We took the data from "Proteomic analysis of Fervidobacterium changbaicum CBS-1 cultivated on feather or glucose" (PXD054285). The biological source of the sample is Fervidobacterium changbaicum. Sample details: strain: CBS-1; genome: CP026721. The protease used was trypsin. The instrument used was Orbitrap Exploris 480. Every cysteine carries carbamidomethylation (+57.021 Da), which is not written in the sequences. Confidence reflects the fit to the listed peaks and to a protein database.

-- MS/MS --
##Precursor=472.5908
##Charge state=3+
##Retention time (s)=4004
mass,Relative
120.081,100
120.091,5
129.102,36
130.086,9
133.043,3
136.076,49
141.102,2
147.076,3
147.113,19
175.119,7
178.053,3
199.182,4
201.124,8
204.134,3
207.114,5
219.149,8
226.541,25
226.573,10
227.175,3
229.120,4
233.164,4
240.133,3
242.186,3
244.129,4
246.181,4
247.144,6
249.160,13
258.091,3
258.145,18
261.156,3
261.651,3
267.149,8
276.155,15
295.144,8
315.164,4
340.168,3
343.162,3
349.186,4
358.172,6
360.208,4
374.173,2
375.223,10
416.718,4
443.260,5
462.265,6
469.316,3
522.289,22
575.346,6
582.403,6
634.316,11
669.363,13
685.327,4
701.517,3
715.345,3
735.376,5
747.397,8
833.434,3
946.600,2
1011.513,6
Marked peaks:
  120.08 Imm-F
  129.10 y1-H2O
  130.09 y1-NH3
  136.08 Imm-Y
  147.11 y1
  201.12 internal VE-CO
  219.15 internal FV-CO
  229.12 internal VE
  242.19 internal LK
  244.13 internal KD
  247.14 internal FV
  249.16 a2
  258.15 y2-H2O
  261.65 y4²⁺
  267.15 internal FF-CO
  276.16 y2
  295.14 internal FF
  343.16 internal DGGL
  358.17 internal KDGG
  375.22 y3
  522.29 y4
  634.32 b6
  669.36 y5
  747.40 b7
  1011.51 y9
Top hit: YLKDGGLFFVEK (0.99)
Modifications: none
Calculated mass: 1414.7497 Da
Backbone bonds with an ion: 7 of 11
From protein: PHP domain-containing protein (CBS1_01260, A0ABX5QPY0)
Residues: 155-166
Protein's organism: Fervidobacterium changbaicum